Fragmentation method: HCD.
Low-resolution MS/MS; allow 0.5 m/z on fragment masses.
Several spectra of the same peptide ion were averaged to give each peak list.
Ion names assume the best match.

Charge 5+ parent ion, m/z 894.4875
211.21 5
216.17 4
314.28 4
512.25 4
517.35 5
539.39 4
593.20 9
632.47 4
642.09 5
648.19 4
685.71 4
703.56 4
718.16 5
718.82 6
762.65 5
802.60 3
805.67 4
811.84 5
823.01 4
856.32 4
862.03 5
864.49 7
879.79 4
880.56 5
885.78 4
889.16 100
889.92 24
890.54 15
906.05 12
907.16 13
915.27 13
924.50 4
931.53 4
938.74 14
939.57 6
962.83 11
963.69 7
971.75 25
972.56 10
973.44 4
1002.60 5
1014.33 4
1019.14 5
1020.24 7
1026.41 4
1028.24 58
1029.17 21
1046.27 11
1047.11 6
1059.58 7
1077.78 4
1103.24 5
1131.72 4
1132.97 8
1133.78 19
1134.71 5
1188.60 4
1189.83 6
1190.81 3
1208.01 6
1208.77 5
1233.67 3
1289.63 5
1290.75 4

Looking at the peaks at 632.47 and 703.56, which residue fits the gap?
Delta = 71.09; match: alanine (A) (residue mass 71.04).

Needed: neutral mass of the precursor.
From (m/z − 1.00728) × 5 we get 4467.401 Da.

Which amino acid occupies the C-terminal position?
Arginine (R).

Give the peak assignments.
y(4) at 517.35 | y(5) +D at 632.47 | y(6) +A at 703.56 | y(7) +V at 802.60 | y(8) +E at 931.53 | y(9) +Q at 1059.58 | y(10) +E at 1188.60 | y(11) +T at 1289.63 | y(16)^2 at 889.16 | y(17)^2 +V at 938.74 | y(19)^2 +SQ at 1046.27 | b(3) +GKQ at 314.28 | b(9) at 924.50 | b(12) +PVI at 1233.67 | b(19)^2 at 915.27 | b(20)^2 +I at 971.75 | b(21)^2 +L at 1028.24 | b(24)^2 +PLL at 1189.83 | b(19)-H2O^2 at 906.05

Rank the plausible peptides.
GKQPGEVEVPVIGGHSGVTILPLLSQVPGVSFTEQEVADLTKR (99%)

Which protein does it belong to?
Malate dehydrogenase (mdh, P61889), residues 163 to 205.

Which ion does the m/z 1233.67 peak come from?
The m/z 1233.67 peak is b(12), meaning the first 12 residues (GKQPGEVEVPVI), charge 1+.

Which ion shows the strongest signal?
Ion: y(16)^2. m/z: 889.16. Corresponds to the last 16 residues (PGVSFTEQEVADLTKR), charge 2+.